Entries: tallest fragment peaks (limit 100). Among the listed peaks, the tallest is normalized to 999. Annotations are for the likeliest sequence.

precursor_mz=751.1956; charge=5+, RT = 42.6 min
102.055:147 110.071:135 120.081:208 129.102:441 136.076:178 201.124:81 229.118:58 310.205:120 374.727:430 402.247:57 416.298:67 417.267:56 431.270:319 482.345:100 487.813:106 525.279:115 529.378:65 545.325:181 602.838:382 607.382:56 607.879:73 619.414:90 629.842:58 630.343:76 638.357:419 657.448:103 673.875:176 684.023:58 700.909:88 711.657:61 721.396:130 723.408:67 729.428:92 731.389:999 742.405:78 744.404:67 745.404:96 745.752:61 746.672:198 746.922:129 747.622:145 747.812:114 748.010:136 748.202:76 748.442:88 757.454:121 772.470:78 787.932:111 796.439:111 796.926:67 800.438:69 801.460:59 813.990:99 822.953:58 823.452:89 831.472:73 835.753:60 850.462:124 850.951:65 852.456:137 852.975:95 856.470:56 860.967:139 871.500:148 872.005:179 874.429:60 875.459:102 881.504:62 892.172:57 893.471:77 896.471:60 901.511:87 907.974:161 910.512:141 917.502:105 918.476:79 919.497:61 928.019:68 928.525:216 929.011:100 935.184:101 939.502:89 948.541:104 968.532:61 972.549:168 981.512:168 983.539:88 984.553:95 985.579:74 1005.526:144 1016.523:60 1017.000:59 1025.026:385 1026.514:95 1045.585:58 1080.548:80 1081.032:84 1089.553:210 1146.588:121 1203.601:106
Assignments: 416.298 -> y3 +IRK, 529.378 -> y4 +I, 657.448 -> y5 +Q, 772.470 -> y6 +D, 901.511 -> y7 +E, 972.549 -> y8 +A, 850.462 -> y14++, 907.974 -> y15++ +D, 981.512 -> y16++ +F, 1025.026 -> y17++ +S, 1089.553 -> y18++ +E, 1203.601 -> y20++ +DL, 482.345 -> b4, 310.205 -> b5++ +H, 748.442 -> b6 +E, 374.727 -> b6++, 431.270 -> b7++ +L, 487.813 -> b8++ +L, 545.325 -> b9++ +D, 602.838 -> b10++ +D, 638.357 -> b11++ +A, 673.875 -> b12++ +A, 731.389 -> b13++ +D, 787.932 -> b14++ +L, 852.456 -> b15++ +E, 129.102 -> y1-H2O, 1016.523 -> y17-NH3++, 1080.548 -> y18-H2O++, 1081.032 -> y18-NH3++, 120.081 -> b2-NH3++, 629.842 -> b11-NH3++, 201.124 -> TV internal, 229.118 -> LD internal, 102.055 -> imm(E), 110.071 -> imm(H), 136.076 -> imm(Y), 630.343 -> b11-NH3++ isotope
Interpretation: RVILHELLDDAADLESFDTVHNYIAEDQIIRK
Probability: 99%
Modifications: none
Chemical formula: C166H263N45O54
Calculated monoisotopic mass: 3750.9217 Da
Share of listed intensity explained: 54%
Backbone bonds with an ion: 21 of 31
Protein match: 3'-phosphate/5'-hydroxy nucleic acid ligase (Amuc_0909, B2UQK6)
Location: 228-259
Taxon: Akkermansia muciniphila
Order not fixed by the main ion series: R1-L4, T19-I24, I30-K32

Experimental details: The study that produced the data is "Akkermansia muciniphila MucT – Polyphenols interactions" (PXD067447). Organism(s): Akkermansia muciniphila ATCC BAA-835. Sample details: strain: MucT (ATCC BAA-835); material: cells; medium: basal medium; treatment: vehicle control; time: 21 h. Protease: trypsin. Mass spectrometer Orbitrap Exploris 480, fragmentation HCD.